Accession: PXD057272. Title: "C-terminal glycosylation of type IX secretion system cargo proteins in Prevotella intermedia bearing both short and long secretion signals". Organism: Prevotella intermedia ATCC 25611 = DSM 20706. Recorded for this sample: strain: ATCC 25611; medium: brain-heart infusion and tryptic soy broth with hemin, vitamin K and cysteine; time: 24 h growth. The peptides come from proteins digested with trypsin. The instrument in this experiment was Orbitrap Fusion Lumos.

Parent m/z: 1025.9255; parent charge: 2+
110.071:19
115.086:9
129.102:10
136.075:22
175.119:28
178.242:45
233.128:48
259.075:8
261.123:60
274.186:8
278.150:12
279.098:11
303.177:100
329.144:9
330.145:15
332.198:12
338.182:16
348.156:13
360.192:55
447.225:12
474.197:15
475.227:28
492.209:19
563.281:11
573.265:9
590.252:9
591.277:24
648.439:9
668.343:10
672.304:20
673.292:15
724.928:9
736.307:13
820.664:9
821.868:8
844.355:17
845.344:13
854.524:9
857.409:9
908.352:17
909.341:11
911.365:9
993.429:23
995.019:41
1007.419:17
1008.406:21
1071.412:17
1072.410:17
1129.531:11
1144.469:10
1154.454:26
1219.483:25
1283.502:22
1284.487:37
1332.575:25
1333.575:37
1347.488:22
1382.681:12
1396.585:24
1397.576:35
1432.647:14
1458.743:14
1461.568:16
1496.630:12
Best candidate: SGSPYVIEM[Oxidation]YGDM[Oxidation]NGDGAR
Confidence: very strong
PTMs: oxidation on M9 and oxidation on M13
Chemical formula: C84H127N23O33S2
Mass error: -2.1 ppm
Intensity explained: 47%
Residues the ladder does not order: S1-P4, E8-M9, G11-D12, M13-N14, G15-D16, G17-A18
Annotation:
110.071:19 "unknown"
115.086:9 "unknown"
129.102:10 "unknown"
136.075:22 "immonium Y"
175.119:28 "y1+"
178.242:45 "unknown"
233.128:48 "unknown"
259.075:8 "unknown"
261.123:60 "unknown"
274.186:8 "unknown"
278.150:12 "unknown"
279.098:11 "unknown"
303.177:100 "y3+"
329.144:9 "b4+"
330.145:15 "SPY-H2O internal"
332.198:12 "unknown"
338.182:16 "unknown"
348.156:13 "SPY internal"
360.192:55 "PYV internal"
447.225:12 "SPYV internal"
474.197:15 "b5-H2O+"
475.227:28 "y5+"
492.209:19 "b5+"
563.281:11 "a6+"
573.265:9 "b6-H2O+"
590.252:9 "unknown"
591.277:24 "b6+"
648.439:9 "unknown"
668.343:10 "unknown"
672.304:20 "y7-CH4SO+"
673.292:15 "unknown"
724.928:9 "unknown"
736.307:13 "y7+"
820.664:9 "unknown"
821.868:8 "unknown"
844.355:17 "y9-CH4SO+"
845.344:13 "unknown"
854.524:9 "unknown"
857.409:9 "unknown"
908.352:17 "y9+"
909.341:11 "unknown"
911.365:9 "unknown"
993.429:23 "unknown"
995.019:41 "unknown"
1007.419:17 "y10-CH4SO+"
1008.406:21 "unknown"
1071.412:17 "y10+"
1072.410:17 "y10+ M+1"
1129.531:11 "unknown"
1144.469:10 "unknown"
1154.454:26 "y11-CH4SO+"
1219.483:25 "unknown"
1283.502:22 "y12-CH4SO+"
1284.487:37 "unknown"
1332.575:25 "unknown"
1333.575:37 "unknown"
1347.488:22 "y12+"
1382.681:12 "unknown"
1396.585:24 "y13-CH4SO+"
1397.576:35 "y13-CH4SO+ M+1"
1432.647:14 "unknown"
1458.743:14 "unknown"
1461.568:16 "unknown"
1496.630:12 "unknown"